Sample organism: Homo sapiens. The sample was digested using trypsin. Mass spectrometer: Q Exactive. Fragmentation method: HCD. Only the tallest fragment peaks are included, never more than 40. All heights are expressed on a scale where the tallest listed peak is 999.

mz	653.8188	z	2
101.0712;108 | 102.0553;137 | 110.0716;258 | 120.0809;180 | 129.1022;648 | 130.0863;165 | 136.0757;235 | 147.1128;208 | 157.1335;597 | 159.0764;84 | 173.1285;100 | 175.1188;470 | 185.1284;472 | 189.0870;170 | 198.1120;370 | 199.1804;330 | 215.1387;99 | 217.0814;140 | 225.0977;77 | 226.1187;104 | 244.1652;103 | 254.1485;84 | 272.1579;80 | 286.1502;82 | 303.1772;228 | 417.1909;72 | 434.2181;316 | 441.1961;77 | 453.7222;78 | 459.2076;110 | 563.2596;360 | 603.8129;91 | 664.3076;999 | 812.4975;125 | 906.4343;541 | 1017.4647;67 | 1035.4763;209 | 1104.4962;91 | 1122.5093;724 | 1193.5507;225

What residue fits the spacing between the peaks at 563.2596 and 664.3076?
Between the peaks lies a gap of 101.0480, matching threonine (T), for which the residue mass is 101.0477.

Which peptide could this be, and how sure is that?
LASEK[+114.0317]TEMQR, probable

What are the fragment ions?
y5 = 664.3076, y8 = 1122.5093, a2 = 157.1335, y6 = 906.4343, b2 = 185.1284, y1 = 175.1188, y4 = 563.2596, y3 = 434.2181, y2 = 303.1772, y9 = 1193.5507, y7 = 1035.4763, internal SE-CO = 189.0870, internal SE = 217.0814, imm. E = 102.0553, internal SEK[+114.0317] = 459.2076, imm. Q = 101.0712, a3 = 244.1652, y8-H2O = 1104.4962, internal AS = 159.0764, b3-H2O = 254.1485, y2-NH3 = 286.1502, b3 = 272.1579, y6++ = 453.7222, internal SEK[+114.0317]-H2O = 441.1961, y3-NH3 = 417.1909, y7-H2O = 1017.4647

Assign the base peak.
m/z 664.3076 is assigned as y5, that is, the last 5 residues (TEMQR), charge 1+.